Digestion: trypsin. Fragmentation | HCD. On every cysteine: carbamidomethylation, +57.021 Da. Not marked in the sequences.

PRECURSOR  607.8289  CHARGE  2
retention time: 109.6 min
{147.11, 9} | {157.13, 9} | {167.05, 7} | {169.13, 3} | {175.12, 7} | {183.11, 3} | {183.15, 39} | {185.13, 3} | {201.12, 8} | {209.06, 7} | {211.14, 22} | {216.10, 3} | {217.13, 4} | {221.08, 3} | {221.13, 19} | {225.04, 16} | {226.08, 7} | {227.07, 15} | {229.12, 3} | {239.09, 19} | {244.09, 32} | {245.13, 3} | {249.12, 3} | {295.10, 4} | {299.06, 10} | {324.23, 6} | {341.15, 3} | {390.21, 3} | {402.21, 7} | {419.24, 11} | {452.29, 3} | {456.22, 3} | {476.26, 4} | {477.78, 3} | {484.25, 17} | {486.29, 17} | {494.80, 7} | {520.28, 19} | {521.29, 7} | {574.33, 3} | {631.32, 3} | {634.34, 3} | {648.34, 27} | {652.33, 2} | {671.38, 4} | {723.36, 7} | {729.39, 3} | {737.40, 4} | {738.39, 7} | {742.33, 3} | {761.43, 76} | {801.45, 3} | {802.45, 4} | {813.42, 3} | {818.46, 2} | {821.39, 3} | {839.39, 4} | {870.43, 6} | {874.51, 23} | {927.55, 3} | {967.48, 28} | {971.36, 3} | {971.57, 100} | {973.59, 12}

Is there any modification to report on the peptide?
Negative.

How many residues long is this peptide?
10 residues.

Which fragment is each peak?
y1 175.12, int PI-CO 183.15, int PI 211.14, a2 216.10, int PF-CO 217.13, b2-H2O 226.08, b2-NH3 227.07, b2 244.09, int PF 245.13, int PIL 324.23, b3 341.15, y3-NH3 402.21, y3 419.24, int QPIL 452.29, y8++ 486.29, y4 520.28, y5-NH3 631.32, y5 648.34, y6 761.43, y7 874.51, y8 971.57

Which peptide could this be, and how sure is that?
DQPILQTPFR [confident, 99%]